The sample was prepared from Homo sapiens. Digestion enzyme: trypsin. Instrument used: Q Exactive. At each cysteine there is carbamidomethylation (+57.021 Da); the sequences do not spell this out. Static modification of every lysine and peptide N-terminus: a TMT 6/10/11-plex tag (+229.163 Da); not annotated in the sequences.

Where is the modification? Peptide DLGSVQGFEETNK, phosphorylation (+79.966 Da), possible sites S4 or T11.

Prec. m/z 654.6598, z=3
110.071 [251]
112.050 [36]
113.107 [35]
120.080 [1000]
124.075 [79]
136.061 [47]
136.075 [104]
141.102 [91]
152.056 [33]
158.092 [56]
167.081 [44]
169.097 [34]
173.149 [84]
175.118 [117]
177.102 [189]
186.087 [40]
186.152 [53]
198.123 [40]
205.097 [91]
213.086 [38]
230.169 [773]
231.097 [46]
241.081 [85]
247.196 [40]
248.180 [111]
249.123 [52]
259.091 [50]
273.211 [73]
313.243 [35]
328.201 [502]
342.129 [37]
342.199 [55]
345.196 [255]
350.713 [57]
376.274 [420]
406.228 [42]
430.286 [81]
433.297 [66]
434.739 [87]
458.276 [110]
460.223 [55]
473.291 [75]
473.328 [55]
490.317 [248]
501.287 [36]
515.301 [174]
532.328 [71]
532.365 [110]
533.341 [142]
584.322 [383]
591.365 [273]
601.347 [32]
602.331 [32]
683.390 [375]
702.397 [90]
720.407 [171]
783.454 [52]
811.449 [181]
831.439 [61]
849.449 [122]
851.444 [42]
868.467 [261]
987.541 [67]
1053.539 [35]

A fit to y3+ at 591.365, y4+ at 720.407 and y5+ at 849.449 is obtained with S4 and not with T11. The site of modification is S4; the peptide is DLGS[+79.9663]VQGFEETNK.

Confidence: very high
Ion assignments: 120.080: imm. F, 158.092: int(QG-CO), 177.102: int(GF-CO), 186.087: int(QG), 205.097: int(GF), 213.086: int(ET-H2O), 230.169: tag ion, 231.097: int(ET), 241.081: int(EE-H2O), 259.091: int(EE), 345.196: b1+, 376.274: y1+, 430.286: a2+, 458.276: b2+, 473.291: y2-NH3+, 490.317: y2+, 515.301: b3+, 584.322: b4-H3PO4+, 591.365: y3+, 683.390: b5-H3PO4+, 702.397: y4-H2O+, 720.407: y4+, 811.449: b6-H3PO4+, 831.439: y5-H2O+, 849.449: y5+, 868.467: b7-H3PO4+, 1053.539: y7+